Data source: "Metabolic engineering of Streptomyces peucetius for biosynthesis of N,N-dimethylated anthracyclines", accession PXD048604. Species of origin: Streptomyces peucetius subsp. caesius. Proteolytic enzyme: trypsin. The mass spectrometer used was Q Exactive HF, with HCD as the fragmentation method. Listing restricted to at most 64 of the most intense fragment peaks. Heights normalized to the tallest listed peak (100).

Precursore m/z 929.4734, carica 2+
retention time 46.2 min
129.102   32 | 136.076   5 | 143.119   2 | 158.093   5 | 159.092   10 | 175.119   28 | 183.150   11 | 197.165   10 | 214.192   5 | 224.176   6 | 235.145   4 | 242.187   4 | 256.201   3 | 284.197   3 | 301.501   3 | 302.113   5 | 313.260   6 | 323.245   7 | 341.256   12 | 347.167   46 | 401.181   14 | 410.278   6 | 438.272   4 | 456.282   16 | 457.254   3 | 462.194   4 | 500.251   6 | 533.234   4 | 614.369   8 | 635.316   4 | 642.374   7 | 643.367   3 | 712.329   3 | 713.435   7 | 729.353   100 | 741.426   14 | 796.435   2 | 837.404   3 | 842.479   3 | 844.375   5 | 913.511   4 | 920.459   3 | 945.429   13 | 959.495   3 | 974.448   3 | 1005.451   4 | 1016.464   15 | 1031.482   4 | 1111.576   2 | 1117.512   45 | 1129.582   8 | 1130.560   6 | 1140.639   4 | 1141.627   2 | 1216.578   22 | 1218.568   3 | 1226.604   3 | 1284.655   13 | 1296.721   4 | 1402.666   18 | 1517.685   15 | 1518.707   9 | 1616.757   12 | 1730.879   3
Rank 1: KIVDWVTATDPVADGDR (confidence 99%)
PTMs: none
Chemical formula: C81H128N22O28
Theoretical neutral mass: 1856.9268 Da
Error: +2.9 ppm
Bonds covered: 13 of 16
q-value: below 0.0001
Labelled peaks: 158.09 -> y_1-NH3; 159.09 -> imm. W; 175.12 -> y_1; 214.19 -> a_2; 224.18 -> b_2-H2O; 242.19 -> b_2; 302.11 -> int DW; 313.26 -> a_3; 323.25 -> b_3-H2O; 341.26 -> b_3; 347.17 -> y_3; 401.18 -> int VDW; 438.27 -> b_4-H2O; 456.28 -> b_4; 462.19 -> y_4; 500.25 -> int VDWV; 533.23 -> y_5; 712.33 -> y_7-NH3; 713.44 -> a_6; 729.35 -> y_7; 741.43 -> b_6; 842.48 -> b_7; 844.38 -> y_8; 913.51 -> b_8; 920.46 -> p-H2O++; 945.43 -> y_9; 1016.46 -> y_10; 1111.58 -> b_10-H2O; 1117.51 -> y_11; 1129.58 -> b_10; 1216.58 -> y_12; 1402.67 -> y_13; 1517.69 -> y_14; 1616.76 -> y_15